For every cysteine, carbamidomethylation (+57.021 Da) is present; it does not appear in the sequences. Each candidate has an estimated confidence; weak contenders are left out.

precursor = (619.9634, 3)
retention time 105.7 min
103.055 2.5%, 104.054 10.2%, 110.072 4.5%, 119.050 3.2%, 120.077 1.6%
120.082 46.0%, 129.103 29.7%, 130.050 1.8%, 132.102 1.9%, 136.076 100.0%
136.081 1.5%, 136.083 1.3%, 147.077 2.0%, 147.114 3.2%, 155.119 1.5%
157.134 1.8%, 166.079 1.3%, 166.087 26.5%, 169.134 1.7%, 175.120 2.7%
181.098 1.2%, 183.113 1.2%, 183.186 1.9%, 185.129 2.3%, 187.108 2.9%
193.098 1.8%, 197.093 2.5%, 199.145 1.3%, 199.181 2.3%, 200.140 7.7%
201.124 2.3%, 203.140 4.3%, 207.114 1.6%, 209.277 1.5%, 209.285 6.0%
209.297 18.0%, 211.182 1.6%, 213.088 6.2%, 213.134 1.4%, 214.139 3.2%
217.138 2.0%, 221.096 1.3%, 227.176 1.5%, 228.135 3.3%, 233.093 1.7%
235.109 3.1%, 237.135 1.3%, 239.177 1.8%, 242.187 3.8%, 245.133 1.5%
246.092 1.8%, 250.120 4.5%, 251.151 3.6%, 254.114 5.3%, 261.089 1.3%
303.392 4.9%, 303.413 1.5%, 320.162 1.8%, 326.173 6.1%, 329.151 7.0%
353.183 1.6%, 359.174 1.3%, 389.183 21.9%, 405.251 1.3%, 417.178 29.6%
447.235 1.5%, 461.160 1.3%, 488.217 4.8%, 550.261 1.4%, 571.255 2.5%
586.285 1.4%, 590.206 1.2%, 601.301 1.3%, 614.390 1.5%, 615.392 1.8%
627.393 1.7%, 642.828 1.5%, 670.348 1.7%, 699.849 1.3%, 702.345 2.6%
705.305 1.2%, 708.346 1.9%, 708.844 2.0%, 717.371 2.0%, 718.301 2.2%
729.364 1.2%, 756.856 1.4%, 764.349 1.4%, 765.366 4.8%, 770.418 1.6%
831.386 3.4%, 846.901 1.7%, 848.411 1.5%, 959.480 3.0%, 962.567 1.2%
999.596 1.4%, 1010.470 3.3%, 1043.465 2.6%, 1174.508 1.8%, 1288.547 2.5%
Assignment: IKYCHEKPDLMNYF (prob. 99%)
Molecular formula: C85H124N20O23S2
Precursor error: +5.1 ppm
Intensity explained: 50%
Protein's organism: Drosophila melanogaster
Measured neutral mass: 1856.868 Da
Termini: one end was not made by the enzyme
Peak identities:
immonium M	104.054
immonium H	110.072
immonium F	120.082
immonium Y	136.076
y1	166.087
int(PD)	213.088
int(LM-CO)	217.138
b2	242.187
int(LM)	245.133
int(MN)	246.092
int(PDL)	326.173
y2	329.151
int(LMN)	359.174
b3	405.251
int(YCH)	461.160
int(PDLMN)	571.255
b9²⁺	586.285
int(YCHE)	590.206
b10²⁺	642.828
b5	702.345
b11²⁺	708.346
b11²⁺ iso1	708.844
b12-NH3²⁺	756.856
b12²⁺	765.366
b6	831.386
b13²⁺	846.901
b7	959.480
y8-NH3	1010.470

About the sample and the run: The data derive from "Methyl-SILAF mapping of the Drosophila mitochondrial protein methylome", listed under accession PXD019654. Species sampled: Drosophila melanogaster. Proteins were cut into peptides with trypsin. Fragmentation used: HCD.